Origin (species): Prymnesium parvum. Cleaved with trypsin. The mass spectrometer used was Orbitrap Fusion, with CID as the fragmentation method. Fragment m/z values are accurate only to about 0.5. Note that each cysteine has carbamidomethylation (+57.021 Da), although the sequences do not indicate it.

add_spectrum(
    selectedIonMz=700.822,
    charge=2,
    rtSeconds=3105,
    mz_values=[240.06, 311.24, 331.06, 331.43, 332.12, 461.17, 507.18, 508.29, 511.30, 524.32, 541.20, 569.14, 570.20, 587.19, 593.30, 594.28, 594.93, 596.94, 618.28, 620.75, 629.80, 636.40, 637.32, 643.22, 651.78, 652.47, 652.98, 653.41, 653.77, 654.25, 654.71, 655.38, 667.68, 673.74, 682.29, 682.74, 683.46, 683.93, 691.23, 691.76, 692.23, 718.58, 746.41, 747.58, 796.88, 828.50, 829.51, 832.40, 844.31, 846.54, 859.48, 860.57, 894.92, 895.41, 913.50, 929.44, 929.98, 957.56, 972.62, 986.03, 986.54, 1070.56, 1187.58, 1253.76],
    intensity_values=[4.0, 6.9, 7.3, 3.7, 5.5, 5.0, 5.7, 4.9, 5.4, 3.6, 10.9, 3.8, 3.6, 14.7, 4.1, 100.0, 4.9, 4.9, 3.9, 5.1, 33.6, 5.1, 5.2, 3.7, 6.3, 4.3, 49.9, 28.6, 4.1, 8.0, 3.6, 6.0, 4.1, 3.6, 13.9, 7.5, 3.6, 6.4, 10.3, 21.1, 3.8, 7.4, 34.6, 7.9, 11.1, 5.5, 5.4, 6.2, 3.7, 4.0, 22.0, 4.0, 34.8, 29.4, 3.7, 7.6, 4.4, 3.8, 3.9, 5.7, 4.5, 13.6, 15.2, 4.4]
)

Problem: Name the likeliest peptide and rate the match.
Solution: AAAPEENWAEAGGK
ID confidence: 0.99

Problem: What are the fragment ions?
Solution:
- 311.24: b4
- 461.17: y5
- 541.20: a6
- 594.28: y11^2+
- 629.80: y12^2+
- 691.76: precursor-18^2+
- 832.40: y8
- 1187.58: y11

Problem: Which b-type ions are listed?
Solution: b4.

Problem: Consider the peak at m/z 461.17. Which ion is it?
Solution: You are looking at y5 at m/z 461.17, which corresponds to the last 5 residues (EAGGK), charge 1+.

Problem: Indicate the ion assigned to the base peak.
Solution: m/z 594.28 is due to y11^2+, that is, the last 11 residues (PEENWAEAGGK), charge 2+.

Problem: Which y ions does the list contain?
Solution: y5, y8, y11 and y12.